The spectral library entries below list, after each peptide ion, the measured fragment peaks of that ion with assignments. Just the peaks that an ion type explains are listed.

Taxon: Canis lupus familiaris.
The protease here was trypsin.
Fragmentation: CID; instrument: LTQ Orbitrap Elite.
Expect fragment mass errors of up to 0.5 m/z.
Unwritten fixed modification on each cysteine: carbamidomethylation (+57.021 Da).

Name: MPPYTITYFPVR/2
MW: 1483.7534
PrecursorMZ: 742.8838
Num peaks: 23
371.35 3 y3
461.17 6 a4
518.27 11 y4
620.00 8 y10-H2O++
628.72 17 y10++
677.46 100 y11++
681.19 9 y5
682.19 2 y5 M+1
685.40 8 b6-H2O
703.20 13 b6
733.77 11 p-H2O++
782.42 21 y6
783.52 4 y6 M+1
786.27 3 b7-H2O
804.26 8 b7
895.53 9 y7
949.32 4 b8-H2O
967.47 3 b8
996.62 17 y8
997.53 6 y8 M+1
1114.56 4 b9
1256.63 40 y10
1257.72 20 y10 M+1
Conf.: 99%

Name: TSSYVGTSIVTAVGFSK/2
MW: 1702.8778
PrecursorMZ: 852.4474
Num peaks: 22
438.25 10 y4
439.15 10 b4
538.38 14 b5
608.40 15 y6
678.42 16 b7-H2O
709.39 48 y7
715.12 14 y14++
808.54 43 y8
809.66 17 y8 M+1
843.47 19 p-H2O++
868.48 10 a9
921.64 12 y9
995.52 9 b10
1008.62 35 y10
1009.61 20 y10 M+1
1109.72 10 y11
1148.69 23 y12-H2O
1166.76 100 y12
1248.70 14 b13-H2O or y13-NH3
1265.77 18 y13
1323.69 9 b14
1428.87 10 y14
Conf.: 99%

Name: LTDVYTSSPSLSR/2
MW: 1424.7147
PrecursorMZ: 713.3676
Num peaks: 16
401.24 26 a4
429.28 19 b4
559.32 66 y5
560.32 32 y5 M+1
592.25 39 b5
646.35 100 y6
693.22 25 b6
704.04 73 p-H2O++
733.46 35 y7
834.38 51 y8
835.43 24 y8 M+1
849.42 27 b8-H2O
867.49 54 b8
980.45 16 y9-NH3
997.58 69 y9
998.56 39 y9 M+1
Conf.: 98%

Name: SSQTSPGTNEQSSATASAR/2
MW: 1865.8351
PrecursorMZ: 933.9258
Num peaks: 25
333.13 16 y3
491.13 10 b5
505.28 13 y5
558.31 14 y6-H2O
663.38 11 y7
688.84 100 y14++
728.30 17 b8-H2O
732.35 29 y15++ or y8-H2O
746.50 12 b8
750.33 27 y8
878.46 30 y9
879.36 14 y9 M+1
989.37 10 b10
1007.50 45 y10
1121.56 38 y11
1122.57 10 y11 M+1
1204.63 23 b12 or y12-H2O
1279.72 18 y13
1291.53 30 b13
1376.70 96 y14
1377.69 58 y14 M+1
1445.71 14 b15-H2O or y15-H2O
1463.75 32 y15
1464.68 10 y15 M+1
1516.73 27 b16-H2O
Conf.: 99%

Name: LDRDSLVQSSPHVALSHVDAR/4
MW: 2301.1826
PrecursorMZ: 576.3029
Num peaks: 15
246.15 39 y2
361.26 12 y3
460.28 19 y4
464.36 21 b8++
597.40 13 y5
601.34 100 y11++
645.13 22 y12++
686.60 85 b19+++
688.58 65 y13++
700.43 49 b6
701.52 21 b6 M+1
752.60 83 y14++
799.63 39 b7
800.45 13 b7 M+1
927.63 15 b8
Conf.: 99%